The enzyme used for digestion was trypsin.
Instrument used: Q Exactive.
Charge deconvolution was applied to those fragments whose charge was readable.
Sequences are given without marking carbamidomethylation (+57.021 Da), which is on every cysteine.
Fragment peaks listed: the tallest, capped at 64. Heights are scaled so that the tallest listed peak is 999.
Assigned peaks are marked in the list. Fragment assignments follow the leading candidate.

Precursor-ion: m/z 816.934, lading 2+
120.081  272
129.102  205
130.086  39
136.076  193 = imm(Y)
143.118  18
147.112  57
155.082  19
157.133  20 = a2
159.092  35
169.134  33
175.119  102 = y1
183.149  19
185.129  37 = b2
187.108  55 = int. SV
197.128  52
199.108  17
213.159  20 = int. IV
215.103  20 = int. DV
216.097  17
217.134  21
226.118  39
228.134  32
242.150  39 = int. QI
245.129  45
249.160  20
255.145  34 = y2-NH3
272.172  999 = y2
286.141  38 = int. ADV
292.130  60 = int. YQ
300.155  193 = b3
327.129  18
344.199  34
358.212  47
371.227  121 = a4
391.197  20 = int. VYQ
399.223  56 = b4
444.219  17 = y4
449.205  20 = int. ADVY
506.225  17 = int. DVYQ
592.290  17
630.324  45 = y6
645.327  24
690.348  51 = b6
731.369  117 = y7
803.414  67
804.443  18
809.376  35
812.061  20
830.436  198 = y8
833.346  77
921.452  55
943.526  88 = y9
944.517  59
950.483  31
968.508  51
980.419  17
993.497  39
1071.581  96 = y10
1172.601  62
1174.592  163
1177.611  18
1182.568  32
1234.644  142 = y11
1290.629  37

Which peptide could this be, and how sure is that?
LADVYQIVTSVGDPR 0.99

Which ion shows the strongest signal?
The peak at m/z 272.172 is y2: the last 2 residues (PR), charge 1+.

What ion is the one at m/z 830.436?
The m/z 830.436 peak is y8, meaning the last 8 residues (VTSVGDPR), charge 1+.